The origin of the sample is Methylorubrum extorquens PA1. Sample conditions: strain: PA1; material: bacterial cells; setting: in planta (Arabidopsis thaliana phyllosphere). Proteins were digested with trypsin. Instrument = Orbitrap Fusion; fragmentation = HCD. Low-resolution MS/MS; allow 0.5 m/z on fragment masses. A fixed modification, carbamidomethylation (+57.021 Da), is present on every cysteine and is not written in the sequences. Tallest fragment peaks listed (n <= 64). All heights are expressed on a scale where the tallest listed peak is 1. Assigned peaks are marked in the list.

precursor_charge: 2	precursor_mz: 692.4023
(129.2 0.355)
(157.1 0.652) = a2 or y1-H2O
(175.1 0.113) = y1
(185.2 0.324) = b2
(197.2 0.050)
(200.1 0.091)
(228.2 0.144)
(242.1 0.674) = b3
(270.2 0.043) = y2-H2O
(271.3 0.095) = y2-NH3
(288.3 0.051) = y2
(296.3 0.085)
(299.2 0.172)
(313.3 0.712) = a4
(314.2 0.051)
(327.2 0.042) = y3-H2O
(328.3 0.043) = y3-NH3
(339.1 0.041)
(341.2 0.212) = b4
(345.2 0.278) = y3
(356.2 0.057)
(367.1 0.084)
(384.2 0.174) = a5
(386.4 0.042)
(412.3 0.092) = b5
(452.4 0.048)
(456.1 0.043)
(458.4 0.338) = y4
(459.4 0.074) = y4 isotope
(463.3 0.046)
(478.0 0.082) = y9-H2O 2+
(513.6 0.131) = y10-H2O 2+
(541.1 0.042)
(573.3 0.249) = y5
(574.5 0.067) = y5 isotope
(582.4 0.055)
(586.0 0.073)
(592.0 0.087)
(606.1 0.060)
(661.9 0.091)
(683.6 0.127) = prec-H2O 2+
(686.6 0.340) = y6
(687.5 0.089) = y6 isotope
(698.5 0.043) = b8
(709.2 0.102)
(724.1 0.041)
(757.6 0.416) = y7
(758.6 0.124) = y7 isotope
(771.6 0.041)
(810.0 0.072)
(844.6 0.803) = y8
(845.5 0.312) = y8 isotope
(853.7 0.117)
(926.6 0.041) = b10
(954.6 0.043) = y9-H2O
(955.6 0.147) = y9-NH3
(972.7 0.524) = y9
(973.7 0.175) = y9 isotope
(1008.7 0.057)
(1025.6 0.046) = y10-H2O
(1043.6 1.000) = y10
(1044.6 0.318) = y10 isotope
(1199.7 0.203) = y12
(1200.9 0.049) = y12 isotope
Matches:
1) AIGVAQSALDIGLR, 0.99
Precursor neutral mass: 1382.790 Da | Stretches of unproven order: A1-I2